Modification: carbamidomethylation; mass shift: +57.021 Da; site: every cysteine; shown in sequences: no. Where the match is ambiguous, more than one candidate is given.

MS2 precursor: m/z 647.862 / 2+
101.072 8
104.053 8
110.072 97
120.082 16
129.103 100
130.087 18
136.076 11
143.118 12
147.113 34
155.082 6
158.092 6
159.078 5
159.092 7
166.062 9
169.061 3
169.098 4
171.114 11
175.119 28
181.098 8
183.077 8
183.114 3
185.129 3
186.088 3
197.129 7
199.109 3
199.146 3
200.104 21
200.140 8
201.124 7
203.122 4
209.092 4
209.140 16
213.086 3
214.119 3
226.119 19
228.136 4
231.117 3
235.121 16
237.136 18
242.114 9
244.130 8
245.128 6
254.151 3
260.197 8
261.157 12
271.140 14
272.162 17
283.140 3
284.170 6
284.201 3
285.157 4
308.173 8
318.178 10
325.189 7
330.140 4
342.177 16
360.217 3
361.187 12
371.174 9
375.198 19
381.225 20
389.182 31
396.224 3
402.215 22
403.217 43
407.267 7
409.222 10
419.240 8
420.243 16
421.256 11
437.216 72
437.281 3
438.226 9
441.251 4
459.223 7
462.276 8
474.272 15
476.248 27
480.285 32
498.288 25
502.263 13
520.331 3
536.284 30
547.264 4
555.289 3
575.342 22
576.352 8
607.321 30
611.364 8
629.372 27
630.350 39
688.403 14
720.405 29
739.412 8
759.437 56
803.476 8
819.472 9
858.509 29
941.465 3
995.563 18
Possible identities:
1. (ac)-SGIHVALVTGGNK, probability 0.99
Share of listed intensity explained: 48%
Organism: Homo sapiens
Order not fixed by the main ion series: S1-I3
Explained peaks:
110.072,imm(H)
129.103,y1-18
130.087,y1-17
147.113,y1
159.078,a2
169.061,b2-18
244.130,y2-17
261.157,y2
272.162,a3
308.173,int GIH
318.178,y3
330.140,int TGGN
375.198,y4
409.222,a4
421.256,int IHVA
437.216,b4
459.223,y5-17
476.248,y5
498.288,y10^2
536.284,b5
607.321,b6
688.403,y7
720.405,b7
759.437,y8
819.472,b8
858.509,y9
995.563,y10

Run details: Organism(s): Homo sapiens. Experimental condition: material: liver tissue; method: LC-MS/MS, Q Exactive HF. Fragmentation technique: HCD.